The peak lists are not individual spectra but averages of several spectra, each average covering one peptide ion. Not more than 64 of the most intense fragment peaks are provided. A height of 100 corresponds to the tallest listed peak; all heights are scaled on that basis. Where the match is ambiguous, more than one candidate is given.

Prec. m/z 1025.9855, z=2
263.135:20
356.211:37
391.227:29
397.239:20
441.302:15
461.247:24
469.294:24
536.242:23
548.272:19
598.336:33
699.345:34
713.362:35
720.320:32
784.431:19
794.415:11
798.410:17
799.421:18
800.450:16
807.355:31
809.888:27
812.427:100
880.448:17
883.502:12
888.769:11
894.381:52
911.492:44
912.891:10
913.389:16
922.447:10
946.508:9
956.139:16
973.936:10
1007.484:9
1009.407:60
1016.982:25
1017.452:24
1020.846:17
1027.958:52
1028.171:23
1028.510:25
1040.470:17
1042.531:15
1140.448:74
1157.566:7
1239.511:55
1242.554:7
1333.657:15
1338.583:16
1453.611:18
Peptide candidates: {"LLEIEDVVMDSSGDSGAWK": "99%"}
Modified residues: none | Elemental formula: C88H139N21O33S | Theoretical neutral mass: 2049.9565 Da | Cleavages seen: 13 of 18
Peak labels: {"356.211": "b3", "441.302": "a4", "461.247": "y4", "469.294": "b4", "548.272": "y5", "598.336": "b5", "713.362": "b6", "720.320": "y7", "784.431": "a7", "794.415": "b7-H2O", "807.355": "y8", "812.427": "b7", "883.502": "a8", "894.381": "y9", "911.492": "b8", "912.891": "y17++", "913.389": "y17++ M+1", "1009.407": "y10", "1017.452": "precursor-NH3++", "1042.531": "b9", "1140.448": "y11", "1157.566": "b10", "1239.511": "y12", "1338.583": "y13", "1453.611": "y14"}

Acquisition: The origin of the sample is Zea mays. MS2 fragmentation method: CID.